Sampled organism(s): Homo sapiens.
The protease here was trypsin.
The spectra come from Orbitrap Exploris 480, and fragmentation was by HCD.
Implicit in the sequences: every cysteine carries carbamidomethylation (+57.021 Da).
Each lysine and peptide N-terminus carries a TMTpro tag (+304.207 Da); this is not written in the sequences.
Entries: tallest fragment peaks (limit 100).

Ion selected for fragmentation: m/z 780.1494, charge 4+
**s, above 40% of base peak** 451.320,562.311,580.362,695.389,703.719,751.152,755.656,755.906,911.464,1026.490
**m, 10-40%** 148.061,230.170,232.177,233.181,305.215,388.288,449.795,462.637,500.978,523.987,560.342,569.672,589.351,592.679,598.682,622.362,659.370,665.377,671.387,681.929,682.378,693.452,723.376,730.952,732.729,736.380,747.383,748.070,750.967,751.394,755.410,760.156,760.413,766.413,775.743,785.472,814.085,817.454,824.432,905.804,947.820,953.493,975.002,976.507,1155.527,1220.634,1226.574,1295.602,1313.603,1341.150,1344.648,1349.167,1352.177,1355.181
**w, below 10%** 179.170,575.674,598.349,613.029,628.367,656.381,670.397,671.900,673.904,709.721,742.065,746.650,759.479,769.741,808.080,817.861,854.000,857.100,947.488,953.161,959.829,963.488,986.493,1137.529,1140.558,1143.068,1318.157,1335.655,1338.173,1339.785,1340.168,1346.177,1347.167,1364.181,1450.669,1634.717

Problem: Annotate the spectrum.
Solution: 451.320 = y_1; 580.362 = y_2; 695.389 = y_3; 824.432 = y_4; 911.464 = y_5; 1026.490 = y_6; 1155.527 = y_7; 1226.574 = y_8; 1313.603 = y_9; 1450.669 = y_10; 693.452 = b_4 2+; 462.637 = b_4 3+; 750.967 = b_5 2+; 500.978 = b_5 3+; 736.380 = b_11 3+; 1137.529 = y_7-H2O; 1295.602 = y_9-H2O; 1634.717 = y_12-H3PO4; 817.861 = y_12-H3PO4 2+; 785.472 = b_6-H3PO4 2+; 854.000 = b_7-H3PO4 2+; 1220.634 = b_14-H3PO4 2+; 755.656 = p-H3PO4 4+; 305.215 = cleaved tag; 755.906 = p-H3PO4 4+ isotope

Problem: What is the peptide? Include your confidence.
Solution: TKKDDS(ph)HSAEDSEDEK [secure, 98%]

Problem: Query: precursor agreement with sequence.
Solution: m/z calculated: 780.1487. Resulting error: +0.9 ppm.

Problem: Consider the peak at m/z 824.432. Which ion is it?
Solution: It is y_4 at m/z 824.432: the last 4 residues (EDEK), charge 1+.